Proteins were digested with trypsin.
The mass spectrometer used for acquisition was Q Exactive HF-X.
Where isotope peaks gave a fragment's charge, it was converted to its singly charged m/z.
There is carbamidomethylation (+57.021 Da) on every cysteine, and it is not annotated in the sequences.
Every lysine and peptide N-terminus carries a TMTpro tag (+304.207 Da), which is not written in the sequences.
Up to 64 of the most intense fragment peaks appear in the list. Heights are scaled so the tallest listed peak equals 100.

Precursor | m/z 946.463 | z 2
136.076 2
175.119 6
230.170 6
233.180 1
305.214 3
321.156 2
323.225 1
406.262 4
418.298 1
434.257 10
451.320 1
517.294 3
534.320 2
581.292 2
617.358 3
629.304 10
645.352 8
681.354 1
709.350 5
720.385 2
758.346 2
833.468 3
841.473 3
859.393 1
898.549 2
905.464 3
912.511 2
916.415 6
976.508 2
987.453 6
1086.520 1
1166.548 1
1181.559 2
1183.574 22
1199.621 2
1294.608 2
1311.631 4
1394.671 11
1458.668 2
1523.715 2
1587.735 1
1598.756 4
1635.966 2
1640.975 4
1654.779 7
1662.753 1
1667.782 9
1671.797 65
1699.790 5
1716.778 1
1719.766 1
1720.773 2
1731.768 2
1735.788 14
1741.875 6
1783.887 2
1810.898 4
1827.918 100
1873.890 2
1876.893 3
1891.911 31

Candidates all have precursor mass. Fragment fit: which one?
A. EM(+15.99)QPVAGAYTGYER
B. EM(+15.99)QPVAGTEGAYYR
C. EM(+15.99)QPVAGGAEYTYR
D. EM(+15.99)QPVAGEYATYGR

Candidate B: EM(+15.99)QPVAGTEGAYYR. b and y ions matched in the spectrum: 13 for A, 15 for B, 13 for C and 13 for D.

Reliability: near certain, 99%
Peaks accounted for: [(1891.911, "precursor+"), (1183.574, "y11+"), (1394.671, "y13-CH4SO+"), (434.257, "b1+"), (629.304, "y5+"), (645.352, "b3-CH4SO+"), (987.453, "y9+"), (175.119, "y1+"), (916.415, "y8+"), (1699.790, "b13-H2O+"), (709.350, "b3+"), (406.262, "a1+"), (1311.631, "y12+"), (905.464, "b5+"), (841.473, "b5-CH4SO+"), (517.294, "b2-CH4SO+"), (305.214, "intact tag"), (581.292, "b2+"), (912.511, "b6-CH4SO+"), (1294.608, "y12-NH3+"), (1458.668, "y13+"), (136.076, "immonium Y"), (321.156, "y2-NH3+"), (758.346, "y6+"), (976.508, "b6+"), (1199.621, "b9-CH4SO+"), (1086.520, "y10+"), (859.393, "y7+"), (681.354, "a3+"), (1166.548, "y11-NH3+")]